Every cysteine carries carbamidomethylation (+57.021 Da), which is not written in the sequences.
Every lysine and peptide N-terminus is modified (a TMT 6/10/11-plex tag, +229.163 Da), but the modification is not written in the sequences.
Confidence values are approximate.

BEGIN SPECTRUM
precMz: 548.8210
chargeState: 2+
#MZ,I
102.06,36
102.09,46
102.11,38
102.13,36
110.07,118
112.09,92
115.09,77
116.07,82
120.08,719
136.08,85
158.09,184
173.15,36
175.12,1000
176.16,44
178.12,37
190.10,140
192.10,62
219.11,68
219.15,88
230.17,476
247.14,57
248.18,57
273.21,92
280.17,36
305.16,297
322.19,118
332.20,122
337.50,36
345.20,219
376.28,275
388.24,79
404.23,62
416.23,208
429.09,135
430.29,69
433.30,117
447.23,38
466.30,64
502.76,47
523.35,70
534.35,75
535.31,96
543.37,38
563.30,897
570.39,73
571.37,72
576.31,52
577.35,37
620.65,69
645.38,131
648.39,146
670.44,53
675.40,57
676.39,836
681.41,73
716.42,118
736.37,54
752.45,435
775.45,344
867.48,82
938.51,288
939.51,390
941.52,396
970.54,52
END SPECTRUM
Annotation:
| m/z | ion |
|---|---|
| 175.12 | y1 +R |
| 322.19 | y2 +F |
| 681.41 | y5 +FLV |
| 752.45 | y6 +A |
| 345.20 | b1 +D |
| 416.23 | b2 +A |
| 563.30 | b3 +F |
| 676.39 | b4 +L |
| 775.45 | b5 +V |
| 158.09 | y1-NH3 |
| 305.16 | y2-NH3 |
| 404.23 | y3-NH3 |
| 388.24 | a2 |
| 535.31 | a3 |
| 648.39 | a4 |
| 219.11 | int(AF) |
| 219.15 | int(VF-CO) |
| 247.14 | int(VF) |
| 332.20 | int(AFL) |
| 112.09 | immonium R-NH3 |
| 120.08 | immonium F |
| 230.17 | cleaved tag |
Candidate: DAFLVFR - 99%
Elemental formula: C50[13C]4H82N11[15N]O12
Theoretical neutral mass: 1095.6280 Da
Precursor error: -0.5 ppm
Neutral mass: 1095.627 Da
Order taken from the database: none

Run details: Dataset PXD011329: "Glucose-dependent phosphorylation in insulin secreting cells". Taxonomy: Rattus norvegicus. Recorded for this sample: strain: INS-1E; material: cell lysate; medium: Krebs-Ringer bicarbonate HEPES buffer; multiplexed conditions: high glucose 16.7 mM and low glucose 2.5 mM at 5, 30 and 60 min. Proteins were cut into peptides with trypsin. Analysis was carried out on LTQ Orbitrap Elite.